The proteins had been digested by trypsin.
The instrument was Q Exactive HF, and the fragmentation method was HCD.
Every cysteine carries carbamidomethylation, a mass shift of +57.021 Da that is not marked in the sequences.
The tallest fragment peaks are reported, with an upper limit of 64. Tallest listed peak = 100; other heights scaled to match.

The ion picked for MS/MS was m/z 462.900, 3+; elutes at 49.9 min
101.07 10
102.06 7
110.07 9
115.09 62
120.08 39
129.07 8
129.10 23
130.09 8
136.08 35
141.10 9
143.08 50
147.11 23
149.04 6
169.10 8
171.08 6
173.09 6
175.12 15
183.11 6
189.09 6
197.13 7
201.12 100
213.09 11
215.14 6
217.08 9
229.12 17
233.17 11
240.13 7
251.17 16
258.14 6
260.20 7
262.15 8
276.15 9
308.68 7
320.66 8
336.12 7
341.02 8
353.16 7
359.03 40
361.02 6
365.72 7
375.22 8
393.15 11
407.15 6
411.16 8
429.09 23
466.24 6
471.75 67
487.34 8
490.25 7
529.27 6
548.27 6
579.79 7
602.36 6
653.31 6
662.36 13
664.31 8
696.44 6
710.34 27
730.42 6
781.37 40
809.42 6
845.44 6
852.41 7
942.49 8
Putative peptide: DLTDPDQDALRK
Conf.: high, 99%
Modifications: none
Calculated monoisotopic mass: 1385.6787 Da
Share of listed intensity explained: 32%
Bonds covered: 8 of 11
Precursor neutral mass: 1385.678 Da
Order not shown by the fragments: D1-L2, A9-R11
Peak assignments: a2 at 201.12, y8^2 at 471.75, y1-18 at 129.10, y1 at 147.11, b2 at 229.12, Q immonium at 101.07, y4 at 487.34, y1-17 at 130.09, y8 at 942.49, y10^2 at 579.79, y6^2 at 365.72, y9^2 at 529.27, y5 at 602.36, y6 at 730.42, y7 at 845.44